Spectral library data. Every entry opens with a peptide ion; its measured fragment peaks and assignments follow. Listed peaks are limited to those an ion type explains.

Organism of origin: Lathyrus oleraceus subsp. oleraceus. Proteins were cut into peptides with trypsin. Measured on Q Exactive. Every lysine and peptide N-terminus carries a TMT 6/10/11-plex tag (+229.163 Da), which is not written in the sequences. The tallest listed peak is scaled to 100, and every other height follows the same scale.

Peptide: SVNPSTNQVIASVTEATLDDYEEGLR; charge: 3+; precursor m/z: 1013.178
1) 136.076 <6> (Y immonium)
2) 175.119 <16> (y1)
3) 201.124 <3> (int(VT))
4) 216.098 <3> (int(TN))
5) 230.170 <11> (intact tag)
6) 231.097 <7> (int(TE))
7) 243.108 <9> (int(NQ))
8) 317.202 <5> (b1)
9) 344.157 <3> (int(TNQ))
10) 345.224 <16> (y3)
11) 400.182 <3> (int(NPST))
12) 416.270 <11> (b2)
13) 474.266 <13> (y4)
14) 502.319 <4> (a3)
15) 528.241 <6> (int(PSTNQ))
16) 530.314 <69> (b3)
17) 603.309 <3> (y5)
18) 696.389 <13> (b5-H2O)
19) 714.398 <27> (b5)
20) 766.372 <32> (y6)
21) 787.450 <3> (a6)
22) 797.439 <24> (b6-H2O)
23) 815.445 <23> (b6)
24) 881.398 <18> (y7)
25) 929.487 <18> (b7)
26) 996.428 <14> (y8)
27) 1029.553 <3> (a8)
28) 1057.548 <100> (b8)
29) 1109.508 <11> (y9)
30) 1139.593 <7> (b9-NH3)
31) 1156.618 <47> (b9)
32) 1210.557 <12> (y10)
33) 1269.695 <4> (b10)
34) 1281.593 <11> (y11)
35) 1410.633 <4> (y12)
36) 1511.686 <14> (y13)
37) 1697.781 <3> (y15)
P(correct): 99%